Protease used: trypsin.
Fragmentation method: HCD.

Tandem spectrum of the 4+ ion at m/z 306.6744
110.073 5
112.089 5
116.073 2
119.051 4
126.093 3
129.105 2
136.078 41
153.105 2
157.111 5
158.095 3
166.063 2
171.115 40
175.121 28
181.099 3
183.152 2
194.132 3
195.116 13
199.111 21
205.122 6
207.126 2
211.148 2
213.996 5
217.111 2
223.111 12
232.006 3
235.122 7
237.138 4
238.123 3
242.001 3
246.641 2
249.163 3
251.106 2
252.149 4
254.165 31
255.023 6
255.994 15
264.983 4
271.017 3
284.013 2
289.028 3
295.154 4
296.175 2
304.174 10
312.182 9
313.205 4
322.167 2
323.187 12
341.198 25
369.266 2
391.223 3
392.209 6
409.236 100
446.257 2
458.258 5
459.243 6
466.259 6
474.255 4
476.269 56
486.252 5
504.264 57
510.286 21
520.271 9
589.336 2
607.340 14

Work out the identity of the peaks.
{"175.121": "y1", "312.182": "y2", "409.236": "y3", "205.122": "y3^2", "510.286": "y4", "607.340": "y5", "304.174": "y5^2", "254.165": "b2", "341.198": "b3", "504.264": "b4", "157.111": "y1-18", "158.095": "y1-17", "295.154": "y2-17", "391.223": "y3-18", "392.209": "y3-17", "246.641": "y4-18^2", "237.138": "b2-17", "323.187": "b3-18", "486.252": "b4-18", "313.205": "a3", "476.269": "a4", "171.115": "int(PT-28)", "181.099": "int(PT-18)", "183.152": "int(LP-28)", "199.111": "int(PT)", "207.126": "int(PH-28)", "211.148": "int(LP)", "223.111": "int(SY-28)", "235.122": "int(PH)", "251.106": "int(SY)", "110.073": "H immonium", "112.089": "R-17 immonium", "136.078": "Y immonium"}

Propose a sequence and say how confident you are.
{"RPSYLPTPHR": 0.99}